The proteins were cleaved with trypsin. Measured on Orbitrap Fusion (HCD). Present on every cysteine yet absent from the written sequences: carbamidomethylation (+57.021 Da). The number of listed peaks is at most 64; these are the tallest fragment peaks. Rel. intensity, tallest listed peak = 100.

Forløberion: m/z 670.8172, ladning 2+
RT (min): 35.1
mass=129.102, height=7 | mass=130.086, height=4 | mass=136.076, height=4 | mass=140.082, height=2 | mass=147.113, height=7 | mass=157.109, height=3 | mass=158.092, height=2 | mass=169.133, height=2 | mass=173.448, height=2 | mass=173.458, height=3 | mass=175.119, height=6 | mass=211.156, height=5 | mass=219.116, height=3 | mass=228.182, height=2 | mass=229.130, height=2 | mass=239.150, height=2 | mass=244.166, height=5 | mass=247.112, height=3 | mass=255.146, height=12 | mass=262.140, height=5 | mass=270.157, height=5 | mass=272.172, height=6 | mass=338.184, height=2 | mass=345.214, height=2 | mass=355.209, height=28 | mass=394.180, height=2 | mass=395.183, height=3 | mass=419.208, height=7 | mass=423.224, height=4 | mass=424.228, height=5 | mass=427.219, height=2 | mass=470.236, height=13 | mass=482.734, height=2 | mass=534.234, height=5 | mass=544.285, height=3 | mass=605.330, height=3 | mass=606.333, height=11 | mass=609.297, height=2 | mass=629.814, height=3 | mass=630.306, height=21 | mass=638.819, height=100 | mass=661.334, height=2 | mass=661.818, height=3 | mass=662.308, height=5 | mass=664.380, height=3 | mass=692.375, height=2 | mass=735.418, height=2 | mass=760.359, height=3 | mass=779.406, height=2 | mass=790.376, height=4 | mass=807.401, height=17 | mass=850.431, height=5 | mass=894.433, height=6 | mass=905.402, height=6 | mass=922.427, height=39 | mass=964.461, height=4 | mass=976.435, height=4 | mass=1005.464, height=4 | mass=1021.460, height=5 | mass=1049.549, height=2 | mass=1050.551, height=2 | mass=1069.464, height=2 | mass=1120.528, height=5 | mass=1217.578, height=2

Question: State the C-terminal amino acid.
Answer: R (arginine).

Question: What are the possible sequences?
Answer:
1. RVYSSVDDM[Oxidation]PR	99%

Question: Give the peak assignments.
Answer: 136.076 Imm-Y, 157.109 y1-H2O, 158.092 y1-NH3, 175.119 y1, 228.182 a2, 239.150 b2-NH3, 255.146 y2-NH3, 272.172 y2, 355.209 y3-CH4SO, 419.208 y3, 470.236 y4-CH4SO, 534.234 y4, 638.819 precursor-CH4SO^2+, 661.818 precursor-H2O^2+, 662.308 precursor-NH3^2+, 664.380 a6, 692.375 b6, 779.406 a7, 790.376 b7-NH3, 807.401 b7, 894.433 a8, 905.402 b8-NH3, 922.427 b8, 1005.464 b9-CH4SO, 1021.460 y9-CH4SO, 1069.464 b9, 1120.528 y10-CH4SO

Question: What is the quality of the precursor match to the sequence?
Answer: The theoretical value, m/z 670.8168, yields a relative error of +0.6 ppm.

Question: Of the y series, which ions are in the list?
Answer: y1, y2, y3 and y4.

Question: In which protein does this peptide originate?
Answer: Small ribosomal subunit protein uS8 (rpsH, Q8RIH0), residues 86 to 96.